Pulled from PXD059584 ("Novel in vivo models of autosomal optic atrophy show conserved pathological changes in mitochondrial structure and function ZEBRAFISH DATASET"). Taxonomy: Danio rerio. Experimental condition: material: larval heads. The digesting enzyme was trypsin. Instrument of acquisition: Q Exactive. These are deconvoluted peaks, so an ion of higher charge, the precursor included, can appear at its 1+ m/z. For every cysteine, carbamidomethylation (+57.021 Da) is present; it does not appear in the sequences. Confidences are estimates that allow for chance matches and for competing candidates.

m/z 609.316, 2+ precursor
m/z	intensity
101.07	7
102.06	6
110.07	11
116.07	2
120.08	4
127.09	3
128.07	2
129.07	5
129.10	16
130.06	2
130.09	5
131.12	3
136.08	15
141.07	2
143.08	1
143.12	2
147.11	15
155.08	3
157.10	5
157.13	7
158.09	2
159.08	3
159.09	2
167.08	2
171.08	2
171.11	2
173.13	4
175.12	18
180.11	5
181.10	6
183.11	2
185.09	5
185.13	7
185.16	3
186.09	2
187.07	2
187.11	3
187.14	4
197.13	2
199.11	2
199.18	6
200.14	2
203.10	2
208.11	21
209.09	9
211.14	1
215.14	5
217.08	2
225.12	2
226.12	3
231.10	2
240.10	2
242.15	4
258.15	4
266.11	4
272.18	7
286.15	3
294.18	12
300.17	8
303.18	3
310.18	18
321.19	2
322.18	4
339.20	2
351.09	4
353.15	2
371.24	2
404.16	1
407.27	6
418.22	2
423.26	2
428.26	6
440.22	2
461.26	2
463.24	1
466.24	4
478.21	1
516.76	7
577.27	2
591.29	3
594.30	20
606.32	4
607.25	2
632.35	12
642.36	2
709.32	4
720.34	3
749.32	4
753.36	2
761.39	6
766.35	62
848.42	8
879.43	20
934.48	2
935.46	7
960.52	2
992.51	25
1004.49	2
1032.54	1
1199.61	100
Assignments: y1 175.12 | y2 303.18 | y3 466.24 | y4 594.30 | y5 709.32 | y6 766.35 | y7 879.43 | y7 2+ 440.22 | y8 992.51 | b2 226.12 | b3 339.20 | y1-NH3 158.09 | y2-NH3 286.15 | y4-NH3 577.27 | y6-NH3 749.32 | b2-H2O 208.11 | b2-NH3 209.09 | b3-H2O 321.19 | b3-NH3 322.18 | b6-H2O 606.32 | a1 101.07 | Imm-Y 136.08
Assignment: QPLLGDQYQR 0.99
PTMs: none
Elemental formula: C53H84N16O17
Matched intensity: 36%
Bonds covered: 8 of 9
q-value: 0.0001
Protein: 5,6-dihydroxyindole-2-carboxylic acid oxidase isoform X1 (tyrp1a, A0AC58G2C5)
Protein positions: 504-513
Protein's organism: Danio rerio
Neutral mass: 1216.617 Da
Residues the ladder does not order: Q1-P2